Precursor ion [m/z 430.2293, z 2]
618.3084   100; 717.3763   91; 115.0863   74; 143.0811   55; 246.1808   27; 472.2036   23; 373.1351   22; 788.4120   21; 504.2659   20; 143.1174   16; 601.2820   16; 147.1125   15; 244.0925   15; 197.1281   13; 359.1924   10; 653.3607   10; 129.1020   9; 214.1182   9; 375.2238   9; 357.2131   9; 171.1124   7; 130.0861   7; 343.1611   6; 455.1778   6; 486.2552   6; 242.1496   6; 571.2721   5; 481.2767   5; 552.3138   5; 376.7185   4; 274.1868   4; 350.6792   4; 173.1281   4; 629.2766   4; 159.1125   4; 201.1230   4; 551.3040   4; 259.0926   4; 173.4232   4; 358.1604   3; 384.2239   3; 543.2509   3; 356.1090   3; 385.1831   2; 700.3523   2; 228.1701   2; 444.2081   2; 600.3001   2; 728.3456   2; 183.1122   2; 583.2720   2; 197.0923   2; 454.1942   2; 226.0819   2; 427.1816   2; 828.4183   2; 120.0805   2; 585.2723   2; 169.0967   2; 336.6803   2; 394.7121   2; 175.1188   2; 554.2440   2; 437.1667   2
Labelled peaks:
y1 +K	147.1125
y2 +V	246.1808
y3 +E	375.2238
y4 +E	504.2659
y5 +N	618.3084
y6 +V	717.3763
y6++	359.1924
y7 +A	788.4120
y7++	394.7121
b2 +AA	143.0811
b3 +V	242.1496
y1-H2O	129.1020
y1-NH3	130.0861
y2-H2O	228.1701
y3-H2O	357.2131
y4-H2O	486.2552
y5-H2O	600.3001
y5-NH3	601.2820
y6-NH3	700.3523
y6-NH3++	350.6792
a2	115.0863
int(AV-CO)	143.1174
int(AV)	171.1124
int(VN)	214.1182
int(NE-H2O)	226.0819
int(NE)	244.0925
int(EE)	259.0926
int(VNE)	343.1611
int(EEV)	358.1604
int(NEE)	373.1351
int(VNEE)	472.2036
Peptide call: AAVNEEVK
Certainty: 99%
Mods: none; Chemical formula: C36H62N10O14; Mass error: -0.8 ppm; Matched intensity: 84%; Protein match: Uncharacterized protein (CLOSTASPAR_03199, C0D1R0); Residues: 29-36; Taxon: [Clostridium] asparagiforme; Neutral mass: 858.444 Da; Order not shown by the fragments: none

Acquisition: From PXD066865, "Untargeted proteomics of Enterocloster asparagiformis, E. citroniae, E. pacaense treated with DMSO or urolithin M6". The sample: material: cell lysate; treatment: vehicle (DMSO); time: 4 h. Peptides were produced with trypsin as the protease. Data acquired on Orbitrap Fusion.